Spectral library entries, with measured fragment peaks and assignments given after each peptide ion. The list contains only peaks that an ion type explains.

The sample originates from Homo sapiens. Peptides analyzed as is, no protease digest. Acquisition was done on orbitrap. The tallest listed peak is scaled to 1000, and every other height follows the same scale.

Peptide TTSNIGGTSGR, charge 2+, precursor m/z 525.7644
74.061/98 a1
86.097/314 Imm-L/I
87.056/18 Imm-N
112.088/21 Imm-R-NH3
159.077/17 internal GT
161.093/47 internal TS-CO
171.077/47 internal TS-H2O
171.113/26 internal IG
175.106/192 a2
175.120/68 y1
185.093/97 b2-H2O
189.087/95 internal TS
202.082/101 internal SN
203.103/190 b2
272.125/75 b3-H2O
303.129/24 internal TSN
386.167/51 b4-H2O
404.177/28 b4
420.217/18 y4
489.266/26 a5
517.256/98 b5
534.264/1000 y6
647.351/235 y7
761.394/156 y8
831.393/63 y9-NH3
848.426/468 y9
ID confidence: 0.99

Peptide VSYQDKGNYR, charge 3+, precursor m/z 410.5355
101.071/234 Imm-Q
136.076/373 Imm-Y
159.113/233 a2
175.119/327 y1
187.107/86 b2
432.206/220 y7-NH3²⁺
440.718/127 y7²⁺
509.249/328 y4
637.342/383 y5
752.365/542 y6
862.402/603 y7-H2O
880.424/233 y7
1043.473/431 y8
1130.519/1000 y9
ID confidence: 0.99

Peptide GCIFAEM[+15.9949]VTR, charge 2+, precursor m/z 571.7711
86.097/78 Imm-L/I
120.081/83 Imm-F
133.043/91 a2
161.038/44 b2
175.120/67 y1
183.113/55 internal VT-H2O
201.124/39 internal VT
246.127/1000 a3
274.123/205 b3
276.166/27 y2
375.235/12 y3
421.190/39 b4
458.272/43 y4-CH4SO
522.268/37 y4
562.772/14 p-H2O²⁺
587.316/81 y5-CH4SO
651.311/81 y5
658.352/175 y6-CH4SO
722.352/211 y6
805.422/591 y7-CH4SO
869.421/598 y7
918.504/13 y8-CH4SO
982.504/12 y8
ID confidence: 0.99

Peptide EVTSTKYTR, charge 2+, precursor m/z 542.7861
84.082/26 Imm-K-NH3
102.055/38 a1
136.076/23 Imm-Y
175.119/109 y1
201.124/458 a2
211.108/53 b2-H2O
229.119/111 b2
259.141/39 y2-NH3
276.166/28 y2
312.155/76 b3-H2O
334.689/27 y5²⁺
439.232/153 y3
567.327/133 y4
668.373/173 y5
755.405/375 y6
838.445/39 y7-H2O
839.429/16 y7-NH3
856.456/1000 y7
955.519/80 y8
ID confidence: 0.99

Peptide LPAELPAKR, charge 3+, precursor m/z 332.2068
70.066/476 Imm-P
86.097/528 Imm-L/I
102.056/11 Imm-E
141.102/127 internal PA-CO
169.098/139 internal PA
173.092/29 internal AE-CO
175.119/83 y1
183.150/24 a2
201.087/108 internal AE
211.145/20 b2
215.139/15 internal EL-CO
243.135/13 internal EL
298.140/165 internal PAE
303.215/29 y2
357.219/20 y6²⁺
374.252/65 y3
383.228/25 a4
411.225/62 b4
454.276/22 y4-NH3
471.306/578 y4
584.389/249 y5
695.424/43 y6-H2O
713.431/203 y6
784.464/416 y7
881.520/1000 y8
ID confidence: 0.99